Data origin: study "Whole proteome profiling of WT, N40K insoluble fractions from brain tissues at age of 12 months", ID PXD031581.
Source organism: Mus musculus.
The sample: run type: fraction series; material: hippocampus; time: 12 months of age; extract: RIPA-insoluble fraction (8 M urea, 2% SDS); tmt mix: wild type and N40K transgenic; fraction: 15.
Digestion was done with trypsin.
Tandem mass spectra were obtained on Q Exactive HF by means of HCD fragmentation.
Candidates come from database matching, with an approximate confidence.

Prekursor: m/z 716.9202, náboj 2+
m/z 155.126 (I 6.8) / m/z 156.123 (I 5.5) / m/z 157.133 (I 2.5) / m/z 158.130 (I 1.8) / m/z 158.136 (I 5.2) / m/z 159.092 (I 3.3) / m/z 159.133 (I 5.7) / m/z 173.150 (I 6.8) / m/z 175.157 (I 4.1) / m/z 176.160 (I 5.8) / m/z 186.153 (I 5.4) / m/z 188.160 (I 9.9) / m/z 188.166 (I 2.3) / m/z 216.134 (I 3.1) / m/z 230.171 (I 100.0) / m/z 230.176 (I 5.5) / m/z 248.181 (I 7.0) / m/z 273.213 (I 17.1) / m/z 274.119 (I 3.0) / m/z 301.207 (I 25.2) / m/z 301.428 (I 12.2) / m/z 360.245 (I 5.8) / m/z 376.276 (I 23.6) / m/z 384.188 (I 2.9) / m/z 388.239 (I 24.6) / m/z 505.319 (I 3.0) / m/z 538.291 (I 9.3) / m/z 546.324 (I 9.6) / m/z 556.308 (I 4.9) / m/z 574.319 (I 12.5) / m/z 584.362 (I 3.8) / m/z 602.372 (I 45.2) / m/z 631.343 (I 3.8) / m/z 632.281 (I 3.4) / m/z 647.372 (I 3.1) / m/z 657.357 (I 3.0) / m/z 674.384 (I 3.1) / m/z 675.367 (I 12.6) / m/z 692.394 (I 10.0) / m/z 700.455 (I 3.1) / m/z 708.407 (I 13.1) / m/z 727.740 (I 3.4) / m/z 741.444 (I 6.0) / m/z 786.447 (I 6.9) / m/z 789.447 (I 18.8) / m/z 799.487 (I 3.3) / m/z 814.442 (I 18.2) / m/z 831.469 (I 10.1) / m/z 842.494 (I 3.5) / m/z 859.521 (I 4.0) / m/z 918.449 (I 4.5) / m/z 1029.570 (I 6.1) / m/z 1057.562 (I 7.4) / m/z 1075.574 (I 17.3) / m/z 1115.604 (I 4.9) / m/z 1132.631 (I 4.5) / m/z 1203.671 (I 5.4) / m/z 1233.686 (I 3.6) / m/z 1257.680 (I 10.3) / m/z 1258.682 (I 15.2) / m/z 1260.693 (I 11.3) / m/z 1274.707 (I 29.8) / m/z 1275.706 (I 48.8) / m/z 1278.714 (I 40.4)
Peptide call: (+229.16)-ASWTRPEK(+229.16)
Confidence: 99%
Other contenders: n/a
Chemical formula: C59[13C]8H107N15[15N]2O17 | Precursor mass error: +1.3 ppm | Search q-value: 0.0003
Interpreted peaks: 159.09 is imm. W | 230.17 is tag ion | 273.21 is a1 | 301.21 is b1 | 360.25 is a2 | 376.28 is y1 | 388.24 is b2 | 505.32 is y2 | 546.32 is a3 | 556.31 is b3-H2O | 574.32 is b3 | 584.36 is y3-H2O | 602.37 is y3 | 647.37 is a4 | 657.36 is b4-H2O | 675.37 is b4 | 708.41 is parent-NH3++ | 741.44 is y4-NH3 | 814.44 is b5-NH3 | 831.47 is b5 | 842.49 is y5-NH3 | 859.52 is y5 | 1029.57 is a7 | 1057.56 is b7 | 1115.60 is y7-NH3 | 1132.63 is y7